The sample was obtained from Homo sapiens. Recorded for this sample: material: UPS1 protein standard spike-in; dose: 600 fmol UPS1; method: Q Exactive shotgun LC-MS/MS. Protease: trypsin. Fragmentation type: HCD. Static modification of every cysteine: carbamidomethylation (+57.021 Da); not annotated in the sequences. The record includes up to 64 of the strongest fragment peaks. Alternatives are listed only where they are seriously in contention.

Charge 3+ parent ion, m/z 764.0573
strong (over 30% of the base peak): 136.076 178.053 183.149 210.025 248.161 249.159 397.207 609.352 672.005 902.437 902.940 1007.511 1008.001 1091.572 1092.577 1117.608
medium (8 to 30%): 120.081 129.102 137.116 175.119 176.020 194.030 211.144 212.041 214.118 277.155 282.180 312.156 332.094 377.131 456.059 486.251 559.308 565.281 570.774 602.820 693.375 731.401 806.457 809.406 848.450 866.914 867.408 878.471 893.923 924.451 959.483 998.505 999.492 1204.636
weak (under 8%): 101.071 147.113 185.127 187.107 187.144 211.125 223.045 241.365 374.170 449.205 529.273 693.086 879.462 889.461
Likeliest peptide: LYPIAN(deam)GNNQSPVDIKTSETK [good]
Modified residues: deamidation on N6; Chemical formula: C99H160N26O36; Explained intensity: 49%; Bond coverage: 11 of 20; Protein match: Carbonic anhydrase 1 (CA1, P00915); Neutral mass: 2289.150 Da
Assigned peaks:
* 101.07 = Imm-Q
* 129.10 = y1-H2O
* 136.08 = Imm-Y
* 147.11 = y1
* 248.16 = y2
* 249.16 = a2
* 277.16 = b2
* 282.18 = PIA internal
* 312.16 = PVD internal
* 397.21 = PIAN(deam) internal
* 559.31 = y10²⁺
* 565.28 = y5
* 602.82 = y11²⁺
* 672.01 = y19³⁺
* 693.38 = y6
* 806.46 = y7
* 809.41 = y15²⁺
* 866.91 = y16²⁺
* 867.41 = y16²⁺ M+1
* 893.92 = y17-NH3²⁺
* 902.44 = y17²⁺
* 902.94 = y17²⁺ M+1
* 998.51 = y19-H2O²⁺
* 1007.51 = y19²⁺
* 1117.61 = y10
* 1204.64 = y11